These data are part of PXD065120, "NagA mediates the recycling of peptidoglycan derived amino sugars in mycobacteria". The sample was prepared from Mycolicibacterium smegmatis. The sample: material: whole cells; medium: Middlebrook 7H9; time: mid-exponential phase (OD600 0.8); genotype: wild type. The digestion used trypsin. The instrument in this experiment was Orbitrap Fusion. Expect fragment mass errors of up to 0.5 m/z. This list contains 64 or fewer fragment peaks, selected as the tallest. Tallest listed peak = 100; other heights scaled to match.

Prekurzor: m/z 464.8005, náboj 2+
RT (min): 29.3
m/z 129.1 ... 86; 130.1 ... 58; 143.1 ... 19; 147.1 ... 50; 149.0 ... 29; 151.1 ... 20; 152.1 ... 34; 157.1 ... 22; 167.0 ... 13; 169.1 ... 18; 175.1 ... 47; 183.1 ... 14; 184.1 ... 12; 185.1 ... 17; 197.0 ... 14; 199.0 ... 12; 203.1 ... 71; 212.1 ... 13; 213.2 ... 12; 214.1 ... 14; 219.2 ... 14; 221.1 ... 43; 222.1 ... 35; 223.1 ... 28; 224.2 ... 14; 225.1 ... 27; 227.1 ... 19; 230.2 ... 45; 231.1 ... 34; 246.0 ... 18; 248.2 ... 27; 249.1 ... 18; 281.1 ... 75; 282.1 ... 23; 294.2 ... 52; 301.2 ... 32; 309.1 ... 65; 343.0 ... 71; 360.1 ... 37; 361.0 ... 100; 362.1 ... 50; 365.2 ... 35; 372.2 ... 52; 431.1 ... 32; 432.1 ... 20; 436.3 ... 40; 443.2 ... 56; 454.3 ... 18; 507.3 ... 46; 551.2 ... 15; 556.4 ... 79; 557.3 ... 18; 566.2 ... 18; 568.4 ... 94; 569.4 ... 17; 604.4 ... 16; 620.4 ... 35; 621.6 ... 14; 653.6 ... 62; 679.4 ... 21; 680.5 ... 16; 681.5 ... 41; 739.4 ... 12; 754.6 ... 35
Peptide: RLLANLTK
How sure: fairly confident
Not ruled out: none close
Modified residues: none; Chemical formula: C41H77N13O11; Calculated monoisotopic mass: 927.5866 Da; Precursor mass error: -0.1 ppm; Matched intensity: 17%; Bonds covered: 4 of 7; Species: Mycolicibacterium smegmatis; Precursor neutral mass: 927.586 Da
Ion assignments: [(568.4, "b5"), (129.1, "a1 or y1-H2O"), (147.1, "y1"), (681.5, "b6"), (365.2, "b3-H2O"), (248.2, "y2"), (454.3, "b4"), (569.4, "b5 iso1")]